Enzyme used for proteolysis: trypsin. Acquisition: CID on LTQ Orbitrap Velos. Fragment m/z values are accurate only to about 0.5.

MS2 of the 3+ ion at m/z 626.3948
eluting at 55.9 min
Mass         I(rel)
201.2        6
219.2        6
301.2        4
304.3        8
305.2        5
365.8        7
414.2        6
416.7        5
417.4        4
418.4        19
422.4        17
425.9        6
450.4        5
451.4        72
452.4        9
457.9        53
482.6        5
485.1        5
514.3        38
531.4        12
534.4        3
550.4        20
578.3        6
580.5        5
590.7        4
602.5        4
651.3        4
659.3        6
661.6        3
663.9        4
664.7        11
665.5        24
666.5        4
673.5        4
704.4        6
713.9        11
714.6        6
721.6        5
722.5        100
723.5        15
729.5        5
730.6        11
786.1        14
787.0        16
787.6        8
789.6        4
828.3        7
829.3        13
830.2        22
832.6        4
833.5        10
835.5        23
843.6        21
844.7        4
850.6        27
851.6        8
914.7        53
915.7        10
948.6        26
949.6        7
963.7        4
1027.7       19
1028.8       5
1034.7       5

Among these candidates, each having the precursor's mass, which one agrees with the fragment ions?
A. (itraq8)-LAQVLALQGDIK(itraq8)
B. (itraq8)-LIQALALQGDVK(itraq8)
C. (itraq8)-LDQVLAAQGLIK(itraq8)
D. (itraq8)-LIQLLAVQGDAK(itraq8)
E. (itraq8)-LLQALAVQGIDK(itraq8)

B - (itraq8)-LIQALALQGDVK(itraq8). The number of matched b and y ions is 4 for A, 17 for B, 4 for C, 6 for D and 11 for E.

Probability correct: 99%
Fragment ions: 451.4 y1, 550.4 y2, 665.5 y3, 722.5 y4, 850.6 y5, 425.9 y5(2+), 963.7 y6, 482.6 y6(2+), 1034.7 y7, 418.4 b1, 531.4 b2, 843.6 b5, 422.4 b5(2+), 914.7 b6, 457.9 b6(2+), 1027.7 b7, 514.3 b7(2+), 664.7 b10(2+), 713.9 b11(2+), 832.6 y5-H2O, 833.5 y5-NH3, 730.6 b4 or y11(2+), 452.4 y1+i, 666.5 y3+i, 723.5 y4+i, 844.7 b5+i, 851.6 y5+i, 915.7 b6+i, 1028.8 b7+i